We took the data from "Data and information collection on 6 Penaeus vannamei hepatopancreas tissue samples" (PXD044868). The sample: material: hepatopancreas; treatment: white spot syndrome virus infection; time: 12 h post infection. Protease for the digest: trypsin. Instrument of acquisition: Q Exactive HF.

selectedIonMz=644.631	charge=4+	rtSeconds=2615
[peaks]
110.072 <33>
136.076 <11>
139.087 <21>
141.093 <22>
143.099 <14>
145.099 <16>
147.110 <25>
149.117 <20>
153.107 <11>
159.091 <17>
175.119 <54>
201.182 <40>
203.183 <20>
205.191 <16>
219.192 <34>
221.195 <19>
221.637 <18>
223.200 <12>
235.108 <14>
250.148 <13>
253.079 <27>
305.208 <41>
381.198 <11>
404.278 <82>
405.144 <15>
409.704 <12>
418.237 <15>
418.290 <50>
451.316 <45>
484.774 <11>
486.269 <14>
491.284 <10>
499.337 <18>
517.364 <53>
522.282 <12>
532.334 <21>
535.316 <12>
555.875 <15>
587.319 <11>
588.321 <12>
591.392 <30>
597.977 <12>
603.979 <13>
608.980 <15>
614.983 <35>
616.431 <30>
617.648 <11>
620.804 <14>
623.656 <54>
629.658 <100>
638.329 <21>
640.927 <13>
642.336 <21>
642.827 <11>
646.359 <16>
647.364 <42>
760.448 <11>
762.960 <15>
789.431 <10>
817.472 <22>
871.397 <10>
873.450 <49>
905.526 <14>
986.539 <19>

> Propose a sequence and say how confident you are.
#1 (+304.21)-VLVSSNFDEVALNK(+304.21)K(+304.21): 99%

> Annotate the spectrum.
404.278: b_1+; 517.364: b_2+; 451.316: y_1+; 591.392: y_5++; 616.431: b_3+; 499.337: y_3++; 762.960: y_8++; 555.875: y_4++; 640.927: y_6++

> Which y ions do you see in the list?
y1, y3, y4, y5, y6 and y8.

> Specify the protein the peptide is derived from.
Protein disulfide-isomerase (C7M84_022855, A0A423U5I3), residues 402 to 416 (other genes whose proteins hold it: 1).

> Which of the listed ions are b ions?
b1, b2 and b3.